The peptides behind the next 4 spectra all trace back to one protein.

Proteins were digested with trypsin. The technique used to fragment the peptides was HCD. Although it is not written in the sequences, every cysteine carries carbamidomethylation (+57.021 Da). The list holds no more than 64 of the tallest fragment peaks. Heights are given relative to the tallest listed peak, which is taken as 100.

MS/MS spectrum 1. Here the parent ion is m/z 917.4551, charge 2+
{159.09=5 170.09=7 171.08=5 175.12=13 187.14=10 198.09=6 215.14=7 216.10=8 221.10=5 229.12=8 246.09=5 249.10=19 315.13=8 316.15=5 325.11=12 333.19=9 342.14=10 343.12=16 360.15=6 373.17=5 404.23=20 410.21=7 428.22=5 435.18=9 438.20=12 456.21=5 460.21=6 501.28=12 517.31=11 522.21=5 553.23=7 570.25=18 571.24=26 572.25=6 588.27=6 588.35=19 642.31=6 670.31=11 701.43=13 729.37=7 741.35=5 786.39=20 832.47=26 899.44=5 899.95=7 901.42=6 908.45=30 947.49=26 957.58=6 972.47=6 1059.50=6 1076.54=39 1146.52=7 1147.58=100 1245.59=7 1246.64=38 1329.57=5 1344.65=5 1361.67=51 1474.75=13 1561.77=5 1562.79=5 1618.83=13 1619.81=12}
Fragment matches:
m/z 175.12: y1 +R
m/z 333.19: y3 +SA
m/z 404.23: y4 +A
m/z 517.31: y5 +L
m/z 588.35: y6 +A
m/z 701.43: y7 +L
m/z 832.47: y8 +M
m/z 947.49: y9 +D
m/z 1076.54: y10 +E
m/z 1147.58: y11 +A
m/z 1246.64: y12 +V
m/z 1361.67: y13 +D
m/z 1474.75: y14 +L
m/z 1561.77: y15 +S
m/z 1618.83: y16 +G
m/z 216.10: b2 +QS
m/z 360.15: b4 +GS
m/z 588.27: b6 +LD
m/z 1059.50: y10-NH3
m/z 1344.65: y13-NH3
m/z 729.37: y14-NH3²⁺
m/z 198.09: b2-H2O
m/z 342.14: b4-H2O
m/z 343.12: b4-NH3
m/z 456.21: b5-NH3
m/z 570.25: b6-H2O
m/z 571.24: b6-NH3
m/z 670.31: b7-NH3
m/z 741.35: b8-NH3
m/z 908.45: precursor-H2O²⁺
m/z 229.12: int. LD
m/z 316.15: int. SLD
m/z 373.17: int. GSLD
Likeliest peptide: QSGSLDVAEDMLALASAR - 99%

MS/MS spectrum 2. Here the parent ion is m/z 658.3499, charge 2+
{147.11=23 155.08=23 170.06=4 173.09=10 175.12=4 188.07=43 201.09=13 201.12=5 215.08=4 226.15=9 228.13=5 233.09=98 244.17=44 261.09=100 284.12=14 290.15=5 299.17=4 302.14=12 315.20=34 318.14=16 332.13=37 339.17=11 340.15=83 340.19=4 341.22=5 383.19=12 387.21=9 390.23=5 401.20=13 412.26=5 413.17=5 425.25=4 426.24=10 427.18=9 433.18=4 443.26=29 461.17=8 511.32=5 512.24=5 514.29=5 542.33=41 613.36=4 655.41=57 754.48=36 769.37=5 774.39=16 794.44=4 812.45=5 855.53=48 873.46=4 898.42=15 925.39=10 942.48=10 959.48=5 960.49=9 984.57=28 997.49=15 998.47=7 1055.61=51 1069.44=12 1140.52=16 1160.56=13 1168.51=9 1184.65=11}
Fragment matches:
m/z 147.11: y1 +K
m/z 244.17: y2 +P
m/z 315.20: y3 +A
m/z 443.26: y4 +Q
m/z 542.33: y5 +V
m/z 655.41: y6 +I
m/z 754.48: y7 +V
m/z 855.53: y8 +T
m/z 984.57: y9 +E
m/z 1055.61: y10 +A
m/z 1184.65: y11 +E
m/z 261.09: b2 +ME
m/z 332.13: b3 +A
m/z 461.17: b4 +E
m/z 226.15: y2-H2O
m/z 425.25: y4-H2O
m/z 426.24: y4-NH3
m/z 233.09: a2
m/z 433.18: a4
m/z 173.09: int. EA-CO
m/z 201.09: int. EA
m/z 201.12: int. TV
m/z 228.13: int. VQ
m/z 284.12: int. AET-H2O
m/z 299.17: int. VQA
m/z 302.14: int. AET
m/z 341.22: int. IVQ
m/z 401.20: int. AETV
Likeliest peptide: MEAETVIVQAPK - 99%

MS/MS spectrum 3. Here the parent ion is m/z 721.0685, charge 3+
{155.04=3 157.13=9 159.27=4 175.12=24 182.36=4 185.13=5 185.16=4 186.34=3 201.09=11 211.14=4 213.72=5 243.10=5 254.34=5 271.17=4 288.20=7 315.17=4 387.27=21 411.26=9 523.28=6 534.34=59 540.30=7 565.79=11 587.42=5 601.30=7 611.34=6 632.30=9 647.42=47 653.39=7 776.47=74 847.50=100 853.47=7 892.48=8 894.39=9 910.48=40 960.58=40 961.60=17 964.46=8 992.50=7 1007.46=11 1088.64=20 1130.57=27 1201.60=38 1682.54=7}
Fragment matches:
m/z 175.12: y1 +R
m/z 288.20: y2 +L
m/z 387.27: y3 +V
m/z 534.34: y4 +F
m/z 647.42: y5 +I
m/z 776.47: y6 +E
m/z 847.50: y7 +A
m/z 960.58: y8 +L
m/z 1088.64: y10 +GA
m/z 211.14: b2 +IP
m/z 411.26: b4 +SL
m/z 653.39: b6 +IE
m/z 853.47: b8 +AE
m/z 910.48: b9 +G
m/z 1130.57: b11 +YG
m/z 1201.60: b12 +A
m/z 271.17: y2-NH3
m/z 892.48: b9-H2O
m/z 157.13: int. AL-CO
m/z 185.13: int. AL
m/z 201.09: int. EA
m/z 540.30: int. PSLIE
m/z 611.34: int. PSLIEA
Likeliest peptide: IPSLIEAEGYGALAEIFVLR - 99%

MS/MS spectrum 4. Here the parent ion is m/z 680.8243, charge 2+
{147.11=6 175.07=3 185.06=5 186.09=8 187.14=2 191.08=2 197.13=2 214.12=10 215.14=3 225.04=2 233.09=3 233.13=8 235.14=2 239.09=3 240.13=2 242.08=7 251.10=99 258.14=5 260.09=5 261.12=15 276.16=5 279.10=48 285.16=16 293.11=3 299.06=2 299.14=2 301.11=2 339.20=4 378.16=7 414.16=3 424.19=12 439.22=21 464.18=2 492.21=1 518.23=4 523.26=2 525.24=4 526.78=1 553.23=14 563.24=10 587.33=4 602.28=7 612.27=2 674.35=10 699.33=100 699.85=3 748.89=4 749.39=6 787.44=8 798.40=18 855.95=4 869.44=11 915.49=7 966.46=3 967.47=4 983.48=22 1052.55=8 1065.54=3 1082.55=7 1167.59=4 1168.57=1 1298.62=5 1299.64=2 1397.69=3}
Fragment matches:
m/z 147.11: y1 +K
m/z 276.16: y2 +E
m/z 439.22: y3 +Y
m/z 602.28: y4 +Y
m/z 699.33: y5 +P
m/z 798.40: y6 +V
m/z 869.44: y7 +A
m/z 983.48: y8 +N
m/z 1082.55: y9 +V
m/z 279.10: b2 +DY
m/z 378.16: b3 +V
m/z 492.21: b4 +N
m/z 563.24: b5 +A
m/z 258.14: y2-H2O
m/z 966.46: y8-NH3
m/z 251.10: a2
m/z 186.09: int. NA
m/z 197.13: int. VP
m/z 214.12: int. VN
m/z 233.13: int. PY-CO
m/z 261.12: int. PY
m/z 285.16: int. VNA
m/z 293.11: int. YE
m/z 424.19: int. PYY
m/z 553.23: int. PYYE
m/z 967.47: y8-NH3 13C
Likeliest peptide: DYVNAVPYYEK - 99%

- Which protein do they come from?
  Uncharacterized protein (B9G79_17870, A0A1Z3NCW0, Bdellovibrio bacteriovorus).

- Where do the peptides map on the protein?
  MEAETVIVQAPK (96-107), DYVNAVPYYEK (360-370), IPSLIEAEGYGALAEIFVLR (447-466), QSGSLDVAEDMLALASAR (911-928).

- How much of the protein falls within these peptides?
  Covered residues: 61/981 (6%).